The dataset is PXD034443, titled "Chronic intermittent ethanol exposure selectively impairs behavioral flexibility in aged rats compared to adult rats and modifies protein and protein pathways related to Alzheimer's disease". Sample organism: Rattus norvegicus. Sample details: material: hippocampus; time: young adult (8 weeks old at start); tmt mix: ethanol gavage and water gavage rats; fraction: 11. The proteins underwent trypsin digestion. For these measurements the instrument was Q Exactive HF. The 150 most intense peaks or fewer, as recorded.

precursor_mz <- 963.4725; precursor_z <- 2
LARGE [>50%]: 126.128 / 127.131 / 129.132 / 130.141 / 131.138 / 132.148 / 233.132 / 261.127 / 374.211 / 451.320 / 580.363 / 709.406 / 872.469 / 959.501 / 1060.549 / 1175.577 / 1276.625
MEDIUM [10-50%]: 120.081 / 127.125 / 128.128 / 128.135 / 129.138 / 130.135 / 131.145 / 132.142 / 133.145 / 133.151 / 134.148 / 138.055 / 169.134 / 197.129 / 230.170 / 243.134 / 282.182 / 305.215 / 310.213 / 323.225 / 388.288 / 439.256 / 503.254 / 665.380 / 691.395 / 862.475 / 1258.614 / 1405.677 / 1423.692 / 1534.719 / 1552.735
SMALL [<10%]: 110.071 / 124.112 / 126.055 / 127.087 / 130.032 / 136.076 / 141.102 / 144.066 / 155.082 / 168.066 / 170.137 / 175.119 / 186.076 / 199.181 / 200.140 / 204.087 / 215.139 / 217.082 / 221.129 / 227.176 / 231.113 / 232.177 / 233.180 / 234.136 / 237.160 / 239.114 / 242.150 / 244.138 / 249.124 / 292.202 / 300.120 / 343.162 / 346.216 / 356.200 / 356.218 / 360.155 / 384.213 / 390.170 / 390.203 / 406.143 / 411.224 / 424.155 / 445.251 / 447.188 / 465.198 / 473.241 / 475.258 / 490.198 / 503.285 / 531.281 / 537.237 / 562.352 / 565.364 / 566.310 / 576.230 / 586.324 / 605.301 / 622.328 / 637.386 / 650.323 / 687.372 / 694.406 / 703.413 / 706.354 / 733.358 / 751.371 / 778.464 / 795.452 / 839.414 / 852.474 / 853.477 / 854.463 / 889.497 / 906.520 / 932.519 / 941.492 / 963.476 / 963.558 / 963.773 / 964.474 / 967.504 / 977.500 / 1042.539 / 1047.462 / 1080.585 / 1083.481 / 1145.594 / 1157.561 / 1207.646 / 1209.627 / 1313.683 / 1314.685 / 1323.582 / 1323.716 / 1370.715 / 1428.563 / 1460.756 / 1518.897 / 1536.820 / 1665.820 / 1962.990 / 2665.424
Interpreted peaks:
451.320	y1
580.363	y2
709.406	y3
872.469	y4
959.501	y5
1060.549	y6
1175.577	y7
1276.625	y8
1423.692	y9
1552.735	y10
1665.820	y11
261.127	b2
374.211	b3
503.254	b4
650.323	b5
751.371	b6
562.352	y2-H2O
691.395	y3-H2O
854.463	y4-H2O
941.492	y5-H2O
1042.539	y6-H2O
1157.561	y7-H2O
1258.614	y8-H2O
1405.677	y9-H2O
1534.719	y10-H2O
197.129	b2-CH4SO
310.213	b3-CH4SO
356.200	b3-H2O
439.256	b4-CH4SO
586.324	b5-CH4SO
687.372	b6-CH4SO
733.358	b6-H2O
233.132	a2
346.216	a3
475.258	a4
622.328	a5
963.476	parent(2+)
199.181	int LL-CO
215.139	int LE-CO
217.082	int TD
221.129	int FT-CO
227.176	int LL
231.113	int FT-H2O
243.134	int LE
249.124	int FT
356.218	int LLE
390.203	int LEF
465.198	int FTDT
503.285	int LLEF
120.081	F immonium
136.076	Y immonium
305.215	tag ion
126.128	tag reporter
127.125	tag reporter
127.131	tag reporter
128.128	tag reporter
128.135	tag reporter
129.132	tag reporter
129.138	tag reporter
130.135	tag reporter
130.141	tag reporter
131.138	tag reporter
131.145	tag reporter
132.142	tag reporter
132.148	tag reporter
133.145	tag reporter
133.151	tag reporter
134.148	tag reporter
234.136	a2 M+1
244.138	int LE M+1
Top candidate: M[Oxidation]LLEFTDTSYEEK[TMTpro]
Estimated confidence: almost certain
Mods: oxidation on M1 and a TMTpro tag on K13
Theoretical neutral mass: 1924.9301 Da
Precursor error: +0.2 ppm
Cleavages seen: 11 of 12
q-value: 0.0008